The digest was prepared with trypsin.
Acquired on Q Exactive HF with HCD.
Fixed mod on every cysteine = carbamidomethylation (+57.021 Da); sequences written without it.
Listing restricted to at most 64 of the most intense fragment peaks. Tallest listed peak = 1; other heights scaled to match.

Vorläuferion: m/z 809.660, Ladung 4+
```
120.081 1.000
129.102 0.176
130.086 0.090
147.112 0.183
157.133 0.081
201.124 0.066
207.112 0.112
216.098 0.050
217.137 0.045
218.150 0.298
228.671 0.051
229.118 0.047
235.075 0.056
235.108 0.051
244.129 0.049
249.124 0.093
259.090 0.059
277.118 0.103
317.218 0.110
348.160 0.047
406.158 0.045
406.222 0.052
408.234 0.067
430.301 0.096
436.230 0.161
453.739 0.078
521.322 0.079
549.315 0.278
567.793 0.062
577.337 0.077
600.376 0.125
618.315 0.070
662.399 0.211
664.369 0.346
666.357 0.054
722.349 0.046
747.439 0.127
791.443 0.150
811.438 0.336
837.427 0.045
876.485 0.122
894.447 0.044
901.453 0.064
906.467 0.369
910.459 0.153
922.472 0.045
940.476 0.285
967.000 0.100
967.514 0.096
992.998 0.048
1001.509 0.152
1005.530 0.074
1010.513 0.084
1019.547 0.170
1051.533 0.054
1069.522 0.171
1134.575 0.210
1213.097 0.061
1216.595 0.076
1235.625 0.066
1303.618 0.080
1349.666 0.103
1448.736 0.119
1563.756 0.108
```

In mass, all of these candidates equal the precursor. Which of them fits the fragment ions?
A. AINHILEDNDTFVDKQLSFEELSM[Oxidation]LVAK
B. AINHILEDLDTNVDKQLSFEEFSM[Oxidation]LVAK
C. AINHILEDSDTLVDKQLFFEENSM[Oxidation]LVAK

B, which is AINHILEDLDTNVDKQLSFEEFSM[Oxidation]LVAK.

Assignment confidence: near certain, 99%
Peak identities: 120.08 is imm(F) | 129.10 is y1-H2O | 130.09 is y1-NH3 | 147.11 is y1 | 157.13 is a2 | 201.12 is y2-NH3 | 207.11 is int(SF-CO) | 216.10 is int(TN) | 218.15 is y2 | 229.12 is int(DL) | 235.08 is int(SM[Oxidation]) | 235.11 is int(SF) | 244.13 is int(DK) | 249.12 is int(FE-CO) | 259.09 is int(EE) | 277.12 is int(FE) | 317.22 is y3 | 348.16 is int(SM[Oxidation]L) | 406.16 is int(FEE) | 406.22 is y7 2+ | 408.23 is a4 | 430.30 is y4 | 436.23 is b4 | 453.74 is b8 2+ | 521.32 is a5 | 549.32 is b5 | 567.79 is b10 2+ | 577.34 is y5 | 618.32 is b11 2+ | 662.40 is b6 | 664.37 is y6 | 747.44 is y7-CH4SO | 791.44 is b7 | 811.44 is y7 | 837.43 is b15-H2O 2+ | 876.49 is y8-CH4SO | 894.45 is y15 2+ | 901.45 is b16-H2O 2+ | 906.47 is b8 | 910.46 is b16 2+ | 922.47 is y8-H2O | 940.48 is y8 | 967.00 is b17 2+ | 1001.51 is b18-H2O 2+ | 1005.53 is y9-CH4SO | 1010.51 is b18 2+ | 1019.55 is b9 | 1051.53 is y18 2+ | 1069.52 is y9 | 1134.58 is b10 | 1213.10 is b21 2+ | 1216.60 is y10 | 1235.63 is b11 | 1303.62 is y11 | 1349.67 is b12 | 1448.74 is b13 | 1563.76 is b14